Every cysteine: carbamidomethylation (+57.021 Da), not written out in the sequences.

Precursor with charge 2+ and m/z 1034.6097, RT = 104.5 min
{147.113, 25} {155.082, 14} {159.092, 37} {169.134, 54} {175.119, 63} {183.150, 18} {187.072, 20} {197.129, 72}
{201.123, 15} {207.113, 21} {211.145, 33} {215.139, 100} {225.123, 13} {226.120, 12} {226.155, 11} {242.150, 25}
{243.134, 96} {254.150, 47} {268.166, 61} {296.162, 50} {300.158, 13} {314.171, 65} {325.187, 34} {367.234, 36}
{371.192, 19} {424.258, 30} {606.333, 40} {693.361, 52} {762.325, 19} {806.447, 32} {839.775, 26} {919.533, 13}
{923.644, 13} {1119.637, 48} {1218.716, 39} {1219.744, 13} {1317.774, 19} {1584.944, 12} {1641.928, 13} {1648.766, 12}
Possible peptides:
1. EIAIGPVAVVSLLISSMLQK	99%
Theoretical neutral mass: 2067.2013 Da
Error: +1.7 ppm
Matched intensity: 72%
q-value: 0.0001
Stretches of unproven order: E1-I2, I4-G5, P6-A8, S11-L12, S16-Q19
Annotation:
y1	147.113
internal GP	155.082
internal PV-CO	169.134
internal PV	197.129
internal SL	201.123
a2	215.139
b2-H2O	225.123
internal LQ	242.150
b2	243.134
internal GPV	254.150
internal IGP	268.166
b3-H2O	296.162
b3	314.171
internal GPVA	325.187
internal IGPV	367.234
y5	606.333
y6	693.361
y7	806.447
y8	919.533
y10	1119.637
y11	1218.716
y12	1317.774
y15	1584.944

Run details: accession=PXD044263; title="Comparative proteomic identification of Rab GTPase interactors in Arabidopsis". Taxon: Arabidopsis thaliana. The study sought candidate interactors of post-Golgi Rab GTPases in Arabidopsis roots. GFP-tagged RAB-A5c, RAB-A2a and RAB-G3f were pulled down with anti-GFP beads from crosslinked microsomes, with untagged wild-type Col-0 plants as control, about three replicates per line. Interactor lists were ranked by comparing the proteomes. Experimental condition: strain: Col-0; material: roots; treatment: naphthyl acetic acid; dose: 5 µM; time: 3 days after treatment (17 days growth); medium: 0.3x Murashige and Skoog, 1% sucrose, liquid; extract: anti-GFP co-immunoprecipitation of crosslinked microsomes. Digestion protease: trypsin. Data were collected on Q Exactive.